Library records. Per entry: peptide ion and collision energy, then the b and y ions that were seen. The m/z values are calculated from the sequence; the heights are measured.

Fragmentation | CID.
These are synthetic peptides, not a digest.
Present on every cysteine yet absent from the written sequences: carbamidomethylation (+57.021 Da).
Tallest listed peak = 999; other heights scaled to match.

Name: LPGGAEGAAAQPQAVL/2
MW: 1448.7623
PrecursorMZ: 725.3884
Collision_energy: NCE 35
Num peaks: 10
396.224 133 b5+
527.319 699 y5+
653.325 166 b8+
655.377 200 y6+
795.400 233 b10+
797.452 100 y8+
923.458 999 b11+
925.510 67 y10+
1148.569 33 b13+
1219.607 166 b14+

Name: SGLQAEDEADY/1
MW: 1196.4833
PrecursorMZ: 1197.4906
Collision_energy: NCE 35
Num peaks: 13
386.203 10 b4+
457.241 40 b5+
497.188 10 y4+
586.283 110 b6+
612.215 20 y5+
701.310 160 b7+
741.257 60 y6+
812.294 260 y7+
830.353 260 b8+
901.390 430 b9+
940.353 60 y8+
1016.417 999 b10+
1053.437 30 y9+

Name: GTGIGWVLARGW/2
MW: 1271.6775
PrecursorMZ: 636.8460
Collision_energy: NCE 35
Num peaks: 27
205.097 50 y1+
216.098 100 b3+
262.119 230 y2+
329.182 140 b4+
351.208 20 y6++
386.203 100 b5+
418.220 490 y3+
444.248 350 y7++
472.759 739 y8++
489.257 609 y4+
506.290 210 b10++
529.301 120 y9++
534.801 160 b11++
557.811 200 y10++
572.283 360 b6+
602.341 969 y5+
608.335 450 y11++
671.351 270 b7+
701.409 999 y6+
784.435 310 b8+
855.472 180 b9+
887.489 400 y7+
944.510 989 y8+
1011.573 619 b10+
1057.594 20 y9+
1068.595 150 b11+
1114.616 20 y10+

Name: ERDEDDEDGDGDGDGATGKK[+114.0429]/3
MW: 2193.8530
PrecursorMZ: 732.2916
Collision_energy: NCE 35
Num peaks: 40
261.156 200 y1+
286.151 40 b2+
389.251 40 y2+
395.706 40 y7++
401.178 20 b3+
424.217 50 y8++
445.162 40 b7++
446.272 410 y3+
510.241 110 y10++
530.221 110 b4+
531.186 20 b9++
547.320 999 y4+
567.755 80 y11++
588.700 50 b10++
596.265 40 y12++
618.357 350 y5+
645.247 210 b5+
653.779 260 y13++
675.378 959 y6+
703.235 270 b13++
718.300 60 y14++
760.274 170 b6+
760.748 420 b14++
775.814 70 y15++
789.259 120 b15++
790.405 440 y7+
824.778 150 b16++
833.327 40 y16++
847.427 290 y8+
875.301 60 b17++
889.317 200 b7+
897.848 40 y17++
967.860 150 b19++
1004.344 230 b8+
1019.475 130 y10+
1061.365 120 b9+
1176.392 240 b10+
1233.414 40 b11+
1348.441 150 b12+
1648.548 20 b16+

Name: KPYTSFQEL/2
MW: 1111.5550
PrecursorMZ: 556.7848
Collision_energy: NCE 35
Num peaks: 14
226.155 100 b2+
261.145 160 y2+
362.687 20 b6++
389.218 170 b3+
426.716 130 b7++
490.266 170 b4+
491.237 999 b8++
536.271 50 y4+
577.298 80 b5+
623.304 60 y5+
724.366 370 b6+
852.425 909 b7+
887.415 70 y7+
981.468 490 b8+

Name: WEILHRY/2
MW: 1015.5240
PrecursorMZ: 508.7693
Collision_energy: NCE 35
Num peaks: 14
182.081 89 y1+
316.129 733 b2+
338.182 178 y2+
351.208 178 y5++
415.730 89 y6++
418.232 644 b6++
429.213 333 b3+
475.241 533 y3+
542.297 44 b4+
588.325 599 y4+
679.356 89 b5+
701.409 999 y5+
830.452 89 y6+
835.457 67 b6+

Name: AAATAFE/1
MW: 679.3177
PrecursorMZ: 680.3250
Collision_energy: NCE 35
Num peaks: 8
295.129 70 y2+
315.166 70 b4+
366.166 30 y3+
386.203 500 b5+
467.214 140 y4+
533.272 999 b6+
538.251 110 y5+
609.288 10 y6+

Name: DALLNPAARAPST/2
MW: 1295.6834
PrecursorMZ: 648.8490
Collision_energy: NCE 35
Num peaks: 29
187.071 21 b2+
207.098 11 y2+
300.155 210 b3+
301.666 32 y6++
304.150 421 y3+
375.187 95 y4+
385.711 63 y8++
413.239 200 b4+
442.733 32 y9++
461.759 32 b9++
497.277 84 b10++
499.275 116 y10++
527.282 337 b5+
531.289 221 y5+
545.804 116 b11++
555.817 526 y11++
589.320 925 b12++
591.336 221 y12++
602.326 137 y6+
624.335 116 b6+
673.363 42 y7+
695.372 42 b7+
766.409 158 b8+
770.416 831 y8+
884.458 442 y9+
922.510 116 b9+
993.548 999 b10+
997.543 63 y10+
1177.632 42 b12+

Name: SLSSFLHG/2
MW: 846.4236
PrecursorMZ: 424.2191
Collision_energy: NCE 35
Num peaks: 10
201.123 360 b2+
288.155 40 b3+
324.161 20 y6++
326.182 30 y3+
375.187 20 b4+
386.703 20 b7++
473.251 30 y4+
522.256 10 b5+
560.283 80 y5+
647.315 999 y6+

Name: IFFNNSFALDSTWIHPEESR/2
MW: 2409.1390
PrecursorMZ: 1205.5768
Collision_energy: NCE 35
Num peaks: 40
391.194 60 y3+
408.228 10 b3+
520.236 60 y4+
522.271 20 b4+
617.289 999 y5+
621.299 20 y10++
636.314 40 b5+
723.346 30 b6+
754.348 909 y6+
770.873 20 y13++
844.407 20 y14++
867.432 290 y7+
870.414 30 b7+
887.923 40 y15++
897.436 30 b15++
941.452 70 b8+
944.945 50 y16++
945.962 50 b16++
1001.966 140 y17++
1010.484 30 b17++
1053.511 360 y8+
1054.536 170 b9+
1075.005 30 b18++
1075.500 190 y18++
1118.521 20 b19++
1149.035 70 y19++
1154.559 160 y9+
1169.563 270 b10+
1241.591 869 y10+
1256.595 10 b11+
1356.618 360 y11+
1357.642 150 b12+
1469.702 250 y12+
1540.739 250 y13+
1543.722 60 b13+
1656.806 90 b14+
1687.807 130 y14+
1774.839 90 y15+
1793.865 839 b15+
1888.882 20 y16+

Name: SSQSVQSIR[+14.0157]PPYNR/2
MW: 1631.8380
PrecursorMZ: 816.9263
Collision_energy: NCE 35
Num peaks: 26
289.162 20 y2+
303.130 90 b3+
390.162 30 b4+
452.225 20 y3+
465.269 30 y7++
489.230 60 b5+
508.785 20 y8++
542.791 10 b10++
549.278 60 y4+
572.815 40 y9++
591.317 10 b11++
617.289 30 b6+
622.349 30 y10++
646.331 999 y5+
665.865 40 y11++
704.321 20 b7+
729.870 50 b13++
773.410 60 y13++
929.532 10 y7+
987.522 549 b9+
1016.564 10 y8+
1084.575 40 b10+
1144.622 10 y9+
1330.723 10 y11+
1344.691 30 b12+
1458.781 170 y12+